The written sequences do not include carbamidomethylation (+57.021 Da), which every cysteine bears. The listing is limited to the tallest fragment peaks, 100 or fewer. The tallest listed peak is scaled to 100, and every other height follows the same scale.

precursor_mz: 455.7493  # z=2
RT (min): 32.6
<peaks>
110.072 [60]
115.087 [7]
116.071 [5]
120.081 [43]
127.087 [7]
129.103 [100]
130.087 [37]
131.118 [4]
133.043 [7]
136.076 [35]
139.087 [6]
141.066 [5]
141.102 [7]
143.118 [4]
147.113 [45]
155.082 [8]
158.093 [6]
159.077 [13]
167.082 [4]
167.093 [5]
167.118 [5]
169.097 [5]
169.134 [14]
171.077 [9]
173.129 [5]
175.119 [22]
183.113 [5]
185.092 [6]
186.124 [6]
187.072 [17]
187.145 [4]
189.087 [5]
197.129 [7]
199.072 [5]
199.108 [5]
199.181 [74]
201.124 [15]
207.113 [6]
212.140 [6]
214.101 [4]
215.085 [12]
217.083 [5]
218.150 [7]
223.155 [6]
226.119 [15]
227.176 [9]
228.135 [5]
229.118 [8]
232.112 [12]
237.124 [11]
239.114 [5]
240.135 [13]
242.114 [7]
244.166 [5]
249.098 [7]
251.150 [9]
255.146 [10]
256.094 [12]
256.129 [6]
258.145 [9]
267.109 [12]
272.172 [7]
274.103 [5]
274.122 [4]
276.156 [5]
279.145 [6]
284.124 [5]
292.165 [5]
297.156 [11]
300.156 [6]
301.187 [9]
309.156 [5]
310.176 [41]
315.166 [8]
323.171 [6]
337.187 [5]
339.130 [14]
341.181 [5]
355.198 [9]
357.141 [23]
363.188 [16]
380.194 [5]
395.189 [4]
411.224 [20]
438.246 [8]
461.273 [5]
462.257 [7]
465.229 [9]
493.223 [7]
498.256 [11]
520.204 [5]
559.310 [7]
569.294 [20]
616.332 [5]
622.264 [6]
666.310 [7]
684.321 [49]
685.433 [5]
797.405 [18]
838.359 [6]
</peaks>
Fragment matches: 129.103 (y1-H2O), 130.087 (y1-NH3), 136.076 (immonium Y), 147.113 (y1), 199.181 (a2), 227.176 (b2), 256.094 (internal DAS-H2O), 274.103 (internal DAS), 292.165 (y2-H2O), 300.156 (internal LDA), 310.176 (y2), 411.224 (y3), 498.256 (y4), 569.294 (y5), 666.310 (y6-H2O), 684.321 (y6), 797.405 (y7)
Candidates:
#1 LLDASTYK (secure, 99%)
Molecular formula: C41H67N9O14 | Error: +3.6 ppm | Explained intensity: 41% | Bond coverage: 7 of 7 | Species: Mus musculus | Observed mass: 909.484 Da | Residues whose order the peaks leave open: none

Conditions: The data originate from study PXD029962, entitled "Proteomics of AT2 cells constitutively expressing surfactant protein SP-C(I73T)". Material from Mus musculus was analysed. The digestion used trypsin. The measurements used Q Exactive HF as the mass spectrometer and HCD for fragmentation.